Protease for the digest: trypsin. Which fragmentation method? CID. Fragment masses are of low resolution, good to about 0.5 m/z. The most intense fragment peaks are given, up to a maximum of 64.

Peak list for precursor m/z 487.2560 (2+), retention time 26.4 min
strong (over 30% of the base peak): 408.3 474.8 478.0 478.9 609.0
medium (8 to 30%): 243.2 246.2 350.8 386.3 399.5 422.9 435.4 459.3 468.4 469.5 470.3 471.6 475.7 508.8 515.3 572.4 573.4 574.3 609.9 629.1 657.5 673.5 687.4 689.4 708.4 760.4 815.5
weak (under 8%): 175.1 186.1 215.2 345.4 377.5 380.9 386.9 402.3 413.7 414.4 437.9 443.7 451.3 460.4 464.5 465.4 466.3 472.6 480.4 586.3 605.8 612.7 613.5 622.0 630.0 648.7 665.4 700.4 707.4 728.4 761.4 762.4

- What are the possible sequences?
  * SAQDINVAR - very strong

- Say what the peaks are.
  {"175.1": "y1", "246.2": "y2", "345.4": "y3", "402.3": "b4", "408.3": "y7++", "459.3": "y4", "460.4": "y4 isotope", "478.0": "p-H2O++", "515.3": "b5", "572.4": "y5", "687.4": "y6", "700.4": "a7", "728.4": "b7", "815.5": "y7"}

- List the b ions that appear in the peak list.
  b4, b5 and b7.

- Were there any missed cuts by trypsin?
  None were missed.

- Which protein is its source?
  Endothelin-converting enzyme 1 (A0A8W8IU05), residues 259 to 267; number of other genes with the same peptide: 3.